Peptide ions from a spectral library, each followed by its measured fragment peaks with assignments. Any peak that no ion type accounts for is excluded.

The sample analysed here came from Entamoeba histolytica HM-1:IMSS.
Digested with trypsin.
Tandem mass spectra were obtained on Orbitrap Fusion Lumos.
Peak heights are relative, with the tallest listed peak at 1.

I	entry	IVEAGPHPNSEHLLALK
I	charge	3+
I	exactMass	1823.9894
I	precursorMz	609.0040
|| Peak m/z || norm. int. || Ion ||
|| 185.165 || 1.000 || a2+ ||
|| 807.426 || 0.472 || y15++ isotope ||
|| 806.925 || 0.426 || y15++ ||
|| 1121.631 || 0.386 || y10+ ||
|| 213.160 || 0.317 || b2+ ||
|| 856.460 || 0.261 || y16++ ||
|| 742.404 || 0.209 || y14++ ||
|| 797.919 || 0.207 || y15-H2O++ ||
|| 331.234 || 0.125 || y3+ ||
|| 634.805 || 0.119 || b12++ ||
|| 706.887 || 0.112 || y13++ ||
|| 444.318 || 0.111 || y4+ ||
|| 260.197 || 0.086 || y2+ ||
|| 678.321 || 0.084 || int(PNSEHL) ||
|| 691.347 || 0.080 || b13++ ||
Probability correct: 99%

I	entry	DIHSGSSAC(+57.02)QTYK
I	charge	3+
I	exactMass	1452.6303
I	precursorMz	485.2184
|| Peak m/z || norm. int. || Ion ||
|| 699.308 || 1.000 || y5+ ||
|| 579.253 || 0.539 || b6-H2O+ ||
|| 310.176 || 0.513 || y2+ ||
|| 666.283 || 0.512 || b7-H2O+ ||
|| 366.177 || 0.500 || b3+ ||
|| 522.256 || 0.426 || y4-NH3+ ||
|| 597.261 || 0.395 || b6+ ||
|| 453.209 || 0.390 || b4+ ||
|| 201.124 || 0.334 || a2+ ||
|| 539.286 || 0.329 || y4+ ||
|| 411.224 || 0.318 || y3+ ||
|| 521.274 || 0.287 || y4-H2O+ ||
|| 348.167 || 0.280 || b3-H2O+ ||
|| 684.291 || 0.253 || b7+ ||
|| 350.160 || 0.245 || y5++ ||
Probability correct: 99%

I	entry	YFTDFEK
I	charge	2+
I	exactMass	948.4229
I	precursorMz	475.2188
|| Peak m/z || norm. int. || Ion ||
|| 136.076 || 1.000 || imm(Y) ||
|| 120.081 || 0.532 || imm(F) ||
|| 129.102 || 0.376 || y1-H2O+ ||
|| 147.113 || 0.218 || y1+ ||
|| 639.297 || 0.209 || y5+ ||
|| 283.144 || 0.190 || a2+ ||
|| 130.086 || 0.127 || y1-NH3+ ||
|| 786.362 || 0.111 || y6+ ||
|| 423.224 || 0.090 || y3+ ||
|| 102.055 || 0.079 || imm(E) ||
|| 364.151 || 0.068 || int(FTD) ||
|| 276.155 || 0.046 || y2+ ||
|| 538.251 || 0.045 || y4+ ||
|| 258.145 || 0.042 || y2-H2O+ ||
|| 520.239 || 0.039 || y4-H2O+ ||
Probability correct: 99%

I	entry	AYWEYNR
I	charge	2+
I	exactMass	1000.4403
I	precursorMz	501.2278
|| Peak m/z || norm. int. || Ion ||
|| 767.346 || 1.000 || y5+ ||
|| 136.076 || 0.942 || imm(Y) ||
|| 207.113 || 0.747 || a2+ ||
|| 581.268 || 0.588 || y4+ ||
|| 159.092 || 0.547 || imm(W) ||
|| 452.226 || 0.319 || y3+ ||
|| 175.119 || 0.185 || y1+ ||
|| 375.664 || 0.144 || y5-NH3++ ||
|| 235.108 || 0.088 || b2+ ||
|| 563.258 || 0.085 || y4-H2O+ ||
|| 272.136 || 0.066 || y2-NH3+ ||
|| 316.130 || 0.061 || int(WE) ||
|| 435.199 || 0.053 || y3-NH3+ ||
|| 289.162 || 0.053 || y2+ ||
|| 750.320 || 0.046 || y5-NH3+ ||
Probability correct: 99%

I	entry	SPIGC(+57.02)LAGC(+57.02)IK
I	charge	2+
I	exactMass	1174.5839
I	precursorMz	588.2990
|| Peak m/z || norm. int. || Ion ||
|| 878.421 || 1.000 || y8+ ||
|| 185.092 || 0.513 || b2+ ||
|| 157.097 || 0.448 || a2+ ||
|| 129.102 || 0.405 || y1-H2O+ ||
|| 147.113 || 0.380 || y1+ ||
|| 991.506 || 0.340 || y9+ ||
|| 130.086 || 0.215 || y1-NH3+ ||
|| 548.285 || 0.214 || y5+ ||
|| 477.250 || 0.176 || y4+ ||
|| 821.400 || 0.165 || y7+ ||
|| 661.369 || 0.156 || y6+ ||
|| 544.785 || 0.150 || y10++ ||
|| 242.150 || 0.147 || int(LAG) ||
|| 280.166 || 0.103 || b3-H2O+ ||
Probability correct: 99%

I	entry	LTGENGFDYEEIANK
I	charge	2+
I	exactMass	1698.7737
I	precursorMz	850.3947
|| Peak m/z || norm. int. || Ion ||
|| 332.193 || 1.000 || y3+ ||
|| 187.144 || 0.776 || a2+ ||
|| 261.156 || 0.692 || y2+ ||
|| 215.139 || 0.669 || b2+ ||
|| 254.150 || 0.497 || b3-H2O+ ||
|| 981.452 || 0.479 || y8+ ||
|| 445.278 || 0.403 || y4+ ||
|| 867.427 || 0.373 || y7+ isotope ||
|| 574.319 || 0.366 || y5+ ||
|| 866.424 || 0.337 || y7+ ||
|| 703.364 || 0.278 || y6+ ||
|| 288.119 || 0.251 || int(TGE) ||
|| 197.129 || 0.223 || b2-H2O+ ||
Probability correct: 99%